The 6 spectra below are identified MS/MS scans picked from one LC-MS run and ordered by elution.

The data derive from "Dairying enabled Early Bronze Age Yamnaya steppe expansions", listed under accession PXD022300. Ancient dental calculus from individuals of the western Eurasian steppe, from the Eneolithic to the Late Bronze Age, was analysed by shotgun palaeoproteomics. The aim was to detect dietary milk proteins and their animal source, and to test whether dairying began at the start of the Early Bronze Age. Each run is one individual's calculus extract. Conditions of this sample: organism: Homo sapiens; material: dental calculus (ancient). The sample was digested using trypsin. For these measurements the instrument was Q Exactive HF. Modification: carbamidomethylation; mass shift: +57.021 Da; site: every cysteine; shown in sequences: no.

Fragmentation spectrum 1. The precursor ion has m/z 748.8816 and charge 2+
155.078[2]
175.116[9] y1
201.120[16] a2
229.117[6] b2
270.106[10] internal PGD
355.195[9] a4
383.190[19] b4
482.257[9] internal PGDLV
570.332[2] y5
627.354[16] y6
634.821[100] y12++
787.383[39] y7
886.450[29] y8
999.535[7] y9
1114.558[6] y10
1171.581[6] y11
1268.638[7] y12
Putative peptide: EVPGDLVCGPGQLR
ID confidence: 99%
PTMs: only the fixed ones
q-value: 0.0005
Observed mass: 1495.749 Da
Stretches of unproven order: E1-V2, P10-L13

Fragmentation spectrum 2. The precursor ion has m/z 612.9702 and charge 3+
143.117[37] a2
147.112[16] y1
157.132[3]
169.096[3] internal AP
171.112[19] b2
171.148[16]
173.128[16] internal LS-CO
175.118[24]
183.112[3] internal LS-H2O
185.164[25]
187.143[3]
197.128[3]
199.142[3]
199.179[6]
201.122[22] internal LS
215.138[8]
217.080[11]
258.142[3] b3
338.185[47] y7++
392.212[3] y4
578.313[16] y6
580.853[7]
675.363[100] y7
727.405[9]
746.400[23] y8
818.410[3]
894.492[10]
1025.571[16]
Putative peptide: GLSTGLGDEGGFAPSVGSTK
ID confidence: 90%
PTMs: none
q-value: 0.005
Observed mass: 1835.889 Da
Stretches of unproven order: G1-L2, T4-F12, S15-V16, G17-T19

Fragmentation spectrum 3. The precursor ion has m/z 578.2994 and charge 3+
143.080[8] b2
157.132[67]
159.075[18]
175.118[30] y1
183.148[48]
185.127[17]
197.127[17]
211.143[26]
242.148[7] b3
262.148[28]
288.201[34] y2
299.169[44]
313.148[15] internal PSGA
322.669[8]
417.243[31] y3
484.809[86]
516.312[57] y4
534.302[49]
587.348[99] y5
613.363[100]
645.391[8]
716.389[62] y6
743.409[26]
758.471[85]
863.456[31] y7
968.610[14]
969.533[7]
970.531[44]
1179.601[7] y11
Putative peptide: AAVPSGASTGAFEAVELR
ID confidence: 99%
PTMs: none
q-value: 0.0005
Observed mass: 1731.876 Da
Stretches of unproven order: P4-A7, S8-A11

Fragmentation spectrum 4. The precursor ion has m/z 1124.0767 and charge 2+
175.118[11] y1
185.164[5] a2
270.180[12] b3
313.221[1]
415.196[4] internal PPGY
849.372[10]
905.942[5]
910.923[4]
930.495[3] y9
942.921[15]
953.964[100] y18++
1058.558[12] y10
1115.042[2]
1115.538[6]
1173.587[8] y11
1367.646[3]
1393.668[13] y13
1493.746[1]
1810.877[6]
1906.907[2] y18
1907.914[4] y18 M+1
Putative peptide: LVGAPPGYVGYDQGGQLTEAVR
ID confidence: 90%
PTMs: none
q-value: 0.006
Observed mass: 2246.139 Da
Stretches of unproven order: L1-G3, P5-V9, G10-Y11, G14-V21

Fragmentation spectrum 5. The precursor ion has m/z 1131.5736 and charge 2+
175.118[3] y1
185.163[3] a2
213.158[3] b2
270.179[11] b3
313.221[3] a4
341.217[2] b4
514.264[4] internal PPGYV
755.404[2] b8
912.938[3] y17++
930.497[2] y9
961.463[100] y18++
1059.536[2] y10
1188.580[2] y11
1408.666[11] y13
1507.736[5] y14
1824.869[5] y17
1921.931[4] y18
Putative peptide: LVGAPPGYVGYEEGGQLTEAVR
ID confidence: 90%
PTMs: none
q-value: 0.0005
Observed mass: 2261.133 Da
Stretches of unproven order: L1-V2, P6-Y8, G10-Y11, G14-V21

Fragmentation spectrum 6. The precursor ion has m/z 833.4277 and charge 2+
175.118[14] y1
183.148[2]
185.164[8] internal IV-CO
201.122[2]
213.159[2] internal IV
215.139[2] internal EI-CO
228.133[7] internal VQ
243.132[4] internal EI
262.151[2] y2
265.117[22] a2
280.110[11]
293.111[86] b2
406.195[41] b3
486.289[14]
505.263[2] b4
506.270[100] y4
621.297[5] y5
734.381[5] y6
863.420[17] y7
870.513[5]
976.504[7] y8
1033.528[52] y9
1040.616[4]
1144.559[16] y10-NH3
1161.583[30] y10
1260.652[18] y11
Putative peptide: YEIVQGLEIDPFSR
ID confidence: 99%
PTMs: none
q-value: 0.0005
Observed mass: 1664.841 Da
Stretches of unproven order: Y1-E2, P11-F12